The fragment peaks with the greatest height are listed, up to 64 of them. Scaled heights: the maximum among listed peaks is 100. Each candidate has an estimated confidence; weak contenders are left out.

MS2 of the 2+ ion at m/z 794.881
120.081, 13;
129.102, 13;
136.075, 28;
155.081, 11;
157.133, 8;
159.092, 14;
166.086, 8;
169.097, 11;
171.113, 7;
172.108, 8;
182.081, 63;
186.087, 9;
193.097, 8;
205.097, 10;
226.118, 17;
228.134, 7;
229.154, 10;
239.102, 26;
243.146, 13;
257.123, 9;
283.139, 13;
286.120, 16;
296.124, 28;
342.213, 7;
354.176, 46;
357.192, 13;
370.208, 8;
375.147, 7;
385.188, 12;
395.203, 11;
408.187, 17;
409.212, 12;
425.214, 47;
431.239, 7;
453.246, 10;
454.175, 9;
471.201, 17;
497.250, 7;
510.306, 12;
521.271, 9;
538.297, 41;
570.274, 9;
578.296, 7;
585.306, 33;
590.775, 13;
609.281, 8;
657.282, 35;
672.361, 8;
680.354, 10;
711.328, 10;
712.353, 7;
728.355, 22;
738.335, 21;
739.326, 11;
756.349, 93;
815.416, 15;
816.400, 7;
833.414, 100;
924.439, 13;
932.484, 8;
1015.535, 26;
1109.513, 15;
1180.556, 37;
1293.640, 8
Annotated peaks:
mz,ion
833.414,y9
756.349,b7
182.081,y1
425.214,int. PAGQA
354.176,int. PAGQ
538.297,int. PAGQAI
1180.556,b12
657.282,b6
296.124,y3
136.075,Y immonium
239.102,y2
728.355,a7
738.335,b7-H2O
226.118,int. PQ
471.201,b5
1109.513,b11
159.092,W immonium
924.439,b9
283.139,b3
409.212,y4
155.081,b2
739.326,b7-NH3
169.097,int. PA
257.123,int. AGQ
186.087,int. QG
454.175,b5-NH3
932.484,y10
370.208,int. GQAI
1293.640,b13
375.147,int. GMW
171.113,int. IG
228.134,int. IGG
Top hit: GPQGMWVPAGQAIGGY (almost certain, 99%)
PTMs: none
Chemical formula: C72H105N19O20S
Theoretical neutral mass: 1587.7504 Da
Bonds covered: 11 of 15
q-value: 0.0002
Source protein: DAZ-associated protein 1 (DAZAP1, Q96EP5)
Protein's organism: Homo sapiens
Measured neutral mass: 1587.747 Da
Order taken from the database: G1-P2, G4-M5, P8-A9, G10-Q11

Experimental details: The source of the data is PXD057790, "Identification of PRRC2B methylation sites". The biological source of the sample is Homo sapiens. The proteins had been digested by chymotrypsin. The spectra come from Q Exactive, and fragmentation was by HCD.